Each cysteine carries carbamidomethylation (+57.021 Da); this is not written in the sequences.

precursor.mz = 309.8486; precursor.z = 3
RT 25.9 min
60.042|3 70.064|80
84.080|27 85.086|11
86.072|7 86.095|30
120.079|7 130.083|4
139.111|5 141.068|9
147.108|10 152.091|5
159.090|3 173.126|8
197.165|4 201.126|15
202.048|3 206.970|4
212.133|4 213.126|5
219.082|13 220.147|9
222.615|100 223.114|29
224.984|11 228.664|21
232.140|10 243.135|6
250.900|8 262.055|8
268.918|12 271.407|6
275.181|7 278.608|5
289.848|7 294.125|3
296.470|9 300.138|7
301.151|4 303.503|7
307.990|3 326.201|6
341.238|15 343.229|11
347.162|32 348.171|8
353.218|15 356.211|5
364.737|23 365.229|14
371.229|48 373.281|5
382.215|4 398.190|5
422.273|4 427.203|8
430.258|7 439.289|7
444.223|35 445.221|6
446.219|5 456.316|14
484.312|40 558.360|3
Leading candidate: KIEIPN[Deamidated]GR [60%]
Explained peaks: [(70.064, "immonium P"), (84.080, "immonium K-NH3"), (86.095, "immonium L/I"), (222.615, "y4^2"), (232.140, "y2"), (243.135, "internal IE"), (343.229, "a3"), (347.162, "y3"), (353.218, "b3-H2O"), (371.229, "b3"), (444.223, "y4"), (456.316, "a4"), (484.312, "b4")]

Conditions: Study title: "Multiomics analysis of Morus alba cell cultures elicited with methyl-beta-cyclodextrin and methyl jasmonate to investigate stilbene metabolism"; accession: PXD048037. The sample is from Morus alba. Conditions of this sample: material: suspension culture cells; extract: total protein, phenol extraction, tryptic digest. Digestion protease: trypsin. Fragmentation: CID; instrument: 6550 iFunnel Q-TOF LC/MS.